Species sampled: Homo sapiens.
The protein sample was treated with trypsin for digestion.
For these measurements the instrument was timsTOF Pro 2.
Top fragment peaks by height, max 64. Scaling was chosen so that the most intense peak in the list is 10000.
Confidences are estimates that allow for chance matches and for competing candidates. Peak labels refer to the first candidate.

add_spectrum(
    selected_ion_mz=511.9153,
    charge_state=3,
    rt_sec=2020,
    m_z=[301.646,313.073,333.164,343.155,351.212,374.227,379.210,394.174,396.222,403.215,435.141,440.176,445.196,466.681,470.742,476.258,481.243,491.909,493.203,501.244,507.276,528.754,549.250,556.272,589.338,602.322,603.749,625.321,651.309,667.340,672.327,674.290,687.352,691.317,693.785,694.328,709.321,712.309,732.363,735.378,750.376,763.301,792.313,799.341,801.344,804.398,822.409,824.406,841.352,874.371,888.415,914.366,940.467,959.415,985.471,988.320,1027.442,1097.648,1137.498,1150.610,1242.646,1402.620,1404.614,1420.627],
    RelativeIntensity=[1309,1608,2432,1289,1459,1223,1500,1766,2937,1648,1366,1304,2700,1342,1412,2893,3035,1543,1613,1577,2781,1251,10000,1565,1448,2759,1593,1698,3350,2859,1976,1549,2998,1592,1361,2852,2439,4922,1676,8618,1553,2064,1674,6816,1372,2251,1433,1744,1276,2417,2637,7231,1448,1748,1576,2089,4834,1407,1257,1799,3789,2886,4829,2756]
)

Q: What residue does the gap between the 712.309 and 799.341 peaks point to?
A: Observed 87.032, residue mass 87.032, matched to serine (S).

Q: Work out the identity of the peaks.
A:
y5: 549.250
y6 +Y: 712.309
y7 +S: 799.341
y8 +D: 914.366
y9 +L: 1027.442
y13: 1420.627
b4: 379.210
b5 +Q: 507.276
b7 +LD: 735.378
b8 +S: 822.409
b9 +Y: 985.471
y4-NH3: 445.196
y10-H2O: 1137.498
y13-H2O: 1402.620
b8-H2O: 804.398
a4: 351.212

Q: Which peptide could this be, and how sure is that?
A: LGAHQLDSYSEDAK, probability 90%